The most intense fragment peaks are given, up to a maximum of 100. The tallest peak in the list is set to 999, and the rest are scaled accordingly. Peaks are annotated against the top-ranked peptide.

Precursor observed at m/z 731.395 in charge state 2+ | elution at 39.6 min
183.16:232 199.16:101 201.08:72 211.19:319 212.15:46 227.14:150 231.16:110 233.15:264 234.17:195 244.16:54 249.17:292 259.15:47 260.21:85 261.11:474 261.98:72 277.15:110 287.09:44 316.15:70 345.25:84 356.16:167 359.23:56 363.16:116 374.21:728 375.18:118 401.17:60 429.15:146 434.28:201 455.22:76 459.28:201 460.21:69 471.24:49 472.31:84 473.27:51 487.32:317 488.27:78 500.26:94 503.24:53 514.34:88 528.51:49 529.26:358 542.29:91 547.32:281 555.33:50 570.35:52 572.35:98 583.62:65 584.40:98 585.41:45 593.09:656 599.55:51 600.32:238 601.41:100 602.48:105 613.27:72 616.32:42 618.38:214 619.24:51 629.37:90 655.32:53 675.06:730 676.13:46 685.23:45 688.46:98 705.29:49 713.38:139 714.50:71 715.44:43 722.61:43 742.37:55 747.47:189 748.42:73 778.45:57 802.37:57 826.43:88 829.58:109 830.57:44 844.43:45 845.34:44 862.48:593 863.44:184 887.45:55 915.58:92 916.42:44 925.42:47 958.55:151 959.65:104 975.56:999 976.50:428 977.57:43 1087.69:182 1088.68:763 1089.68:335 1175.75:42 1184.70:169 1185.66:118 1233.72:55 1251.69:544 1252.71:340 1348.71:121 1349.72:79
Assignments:
183.16 a2
211.19 b2
234.17 y2
345.25 y3-H2O
356.16 b3-H2O
363.16 y3
374.21 b3
375.18 b3 iso1
434.28 y4
459.28 a4
487.32 b4
547.32 y5
572.35 a5
600.32 b5
601.41 b5 iso1
618.38 y6
619.24 y6 iso1
675.06 y12²⁺
715.44 b6
722.61 prec-H2O²⁺
747.47 y7
748.42 y7 iso1
826.43 b7-H2O
862.48 y8
863.44 y8 iso1
915.58 b8
916.42 b8 iso1
958.55 y9-NH3
959.65 y9-NH3 iso1
975.56 y9
976.50 y9 iso1
1088.68 y10
1089.68 y10 iso1
1233.72 y11-H2O
1251.69 y11
1252.71 y11 iso1
1348.71 y12
1349.72 y12 iso1
Possible peptides:
* LPYIIDEALAESK [99%]
Modifications: none
Chemical formula: C67H108N14O22
Bond coverage: 11 of 12
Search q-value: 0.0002
Measured neutral mass: 1460.775 Da
Residues the ladder does not order: S12-K13

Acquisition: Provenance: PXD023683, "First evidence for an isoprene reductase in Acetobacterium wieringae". The sample: organism: enrichment culture (Acetobacterium wieringae and Comamonas sp.); material: cells; medium: H2/bicarbonate minimal medium; treatment: no isoprene; time: 10 days. The protein sample was treated with trypsin for digestion. Instrument: Orbitrap Fusion Lumos; fragmentation: HCD. MS2 resolution: low (0.5 m/z tolerance).